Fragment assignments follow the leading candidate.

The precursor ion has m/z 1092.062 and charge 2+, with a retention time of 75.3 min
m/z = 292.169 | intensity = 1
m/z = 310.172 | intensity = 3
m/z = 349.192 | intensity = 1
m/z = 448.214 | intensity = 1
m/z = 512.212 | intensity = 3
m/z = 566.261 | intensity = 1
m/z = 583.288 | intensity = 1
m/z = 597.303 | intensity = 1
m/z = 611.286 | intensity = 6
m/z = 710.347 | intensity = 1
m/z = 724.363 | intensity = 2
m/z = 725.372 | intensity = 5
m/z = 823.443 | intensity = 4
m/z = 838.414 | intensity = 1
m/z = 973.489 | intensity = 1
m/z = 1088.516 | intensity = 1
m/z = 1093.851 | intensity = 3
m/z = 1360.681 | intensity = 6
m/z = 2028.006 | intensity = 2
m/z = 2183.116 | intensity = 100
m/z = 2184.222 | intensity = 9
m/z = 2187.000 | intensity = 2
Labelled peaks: 310.17 [y2], 1360.68 [y11], 512.21 [b4], 611.29 [b5], 724.36 [b6], 823.44 [b7], 838.41 [b14^2], 583.29 [a5], 2183.12 [prec]
Candidate sequences: {"AYNYVIVPIHDFDQVVYK": "probable, 90%"}
Mods: none
Formula: C105H151N23O28
Calculated mass: 2182.1099 Da

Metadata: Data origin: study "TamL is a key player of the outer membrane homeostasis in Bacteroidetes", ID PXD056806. The sample analysed here came from Flavobacterium johnsoniae. The sample: medium: CYE medium. The protein sample was treated with trypsin for digestion. Spectra were acquired on timsTOF Pro.